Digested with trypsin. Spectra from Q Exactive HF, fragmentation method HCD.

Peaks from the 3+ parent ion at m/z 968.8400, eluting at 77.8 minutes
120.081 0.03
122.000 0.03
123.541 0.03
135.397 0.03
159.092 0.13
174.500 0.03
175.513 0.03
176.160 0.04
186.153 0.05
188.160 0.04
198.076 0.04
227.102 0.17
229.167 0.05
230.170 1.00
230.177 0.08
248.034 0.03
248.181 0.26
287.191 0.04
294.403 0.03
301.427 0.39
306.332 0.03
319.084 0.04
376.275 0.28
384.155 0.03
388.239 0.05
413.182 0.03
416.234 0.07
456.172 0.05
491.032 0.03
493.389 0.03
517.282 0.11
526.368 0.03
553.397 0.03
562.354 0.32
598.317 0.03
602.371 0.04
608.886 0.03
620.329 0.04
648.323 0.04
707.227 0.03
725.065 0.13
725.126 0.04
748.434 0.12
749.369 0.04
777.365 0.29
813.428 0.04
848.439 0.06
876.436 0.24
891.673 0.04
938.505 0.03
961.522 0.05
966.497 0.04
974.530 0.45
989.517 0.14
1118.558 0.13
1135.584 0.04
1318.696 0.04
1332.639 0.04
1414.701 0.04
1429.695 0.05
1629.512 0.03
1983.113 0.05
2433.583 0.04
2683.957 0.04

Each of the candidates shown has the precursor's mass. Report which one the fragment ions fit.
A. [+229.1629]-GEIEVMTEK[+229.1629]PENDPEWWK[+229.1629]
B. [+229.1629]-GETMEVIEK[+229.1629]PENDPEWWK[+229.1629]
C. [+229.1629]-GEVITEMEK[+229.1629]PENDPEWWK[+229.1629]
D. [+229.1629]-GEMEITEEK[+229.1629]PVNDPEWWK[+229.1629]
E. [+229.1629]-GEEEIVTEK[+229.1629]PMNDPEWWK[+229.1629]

The answer is B. How many b and y ions does each candidate match? 10 for A, 14 for B, 10 for C, 6 for D and 6 for E.

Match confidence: 99%
Assignments: 159.092 is imm(W), 227.102 is internal PE, 230.170 is cleaved tag, 287.191 is b1, 376.275 is y1, 388.239 is a2, 413.182 is internal PEW, 416.234 is b2, 456.172 is internal PEND, 517.282 is b3, 562.354 is y2, 620.329 is a4, 648.323 is b4, 748.434 is y3, 749.369 is a5, 777.365 is b5, 848.439 is a6, 876.436 is b6, 961.522 is a7, 974.530 is y5, 989.517 is b7, 1118.558 is b8, 1332.639 is y8, 1429.695 is y9